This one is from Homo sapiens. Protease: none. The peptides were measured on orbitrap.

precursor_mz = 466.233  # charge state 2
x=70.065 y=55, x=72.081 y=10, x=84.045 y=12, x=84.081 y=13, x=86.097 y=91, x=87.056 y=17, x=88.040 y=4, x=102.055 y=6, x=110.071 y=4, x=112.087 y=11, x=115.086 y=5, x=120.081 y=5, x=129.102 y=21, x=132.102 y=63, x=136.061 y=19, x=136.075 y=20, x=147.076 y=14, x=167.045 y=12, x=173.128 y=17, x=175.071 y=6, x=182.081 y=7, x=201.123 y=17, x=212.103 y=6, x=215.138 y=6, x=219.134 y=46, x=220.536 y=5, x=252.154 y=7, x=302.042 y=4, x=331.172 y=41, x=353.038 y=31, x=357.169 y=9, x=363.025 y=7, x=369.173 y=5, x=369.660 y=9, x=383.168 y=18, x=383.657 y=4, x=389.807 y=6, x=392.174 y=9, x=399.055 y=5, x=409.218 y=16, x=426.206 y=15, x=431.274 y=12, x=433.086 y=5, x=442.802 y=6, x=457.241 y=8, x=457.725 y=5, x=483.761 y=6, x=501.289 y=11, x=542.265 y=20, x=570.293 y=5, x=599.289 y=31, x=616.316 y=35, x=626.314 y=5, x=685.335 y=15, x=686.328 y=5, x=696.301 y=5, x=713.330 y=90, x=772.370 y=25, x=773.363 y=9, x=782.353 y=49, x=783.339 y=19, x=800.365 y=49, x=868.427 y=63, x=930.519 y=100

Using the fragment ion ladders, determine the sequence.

A precursor at m/z 466.233 with charge 2+ means a neutral mass of 930.451 Da.

We read the b series from the N-terminus, starting from a proton (1.007):
b2 175.071: +174.064 = a gap (could be A + C, or S + S, in either order)
b3 331.172: +156.101 = R
b5 542.265: +211.093 = a gap (could be N + P, in either order)
b6 599.289: +57.024 = G
b7 713.330: +114.041 = N
b8 800.365: +87.035 = S
From the last b ion to the whole peptide (MH+ - H2O): 113.08 = L/I

Together the steps give [gap 174.064]R[gap 211.093]GNSL, with each open stretch written as its mass. Each L may be isoleucine.

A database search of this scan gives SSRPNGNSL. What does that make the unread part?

Gap 174.064 -> SS (174.064)
Gap 211.093 -> PN (211.096)
Total: 930.452 Da calculated, 930.451 Da from the precursor.

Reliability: 0.99
Ions assigned:
* 70.065 = immonium P
* 86.097 = immonium L/I
* 87.056 = immonium N
* 112.087 = immonium R-NH3
* 132.102 = y1
* 147.076 = a2
* 175.071 = b2
* 201.123 = y2-H2O
* 212.103 = int(PN)
* 219.134 = y2
* 331.172 = b3
* 357.169 = b7++
* 383.168 = int(PNGN)
* 392.174 = b8-NH3++
* 542.265 = b5
* 599.289 = b6
* 685.335 = a7
* 696.301 = b7-NH3
* 713.330 = b7
* 772.370 = a8
* 782.353 = b8-H2O
* 783.339 = b8-NH3
* 800.365 = b8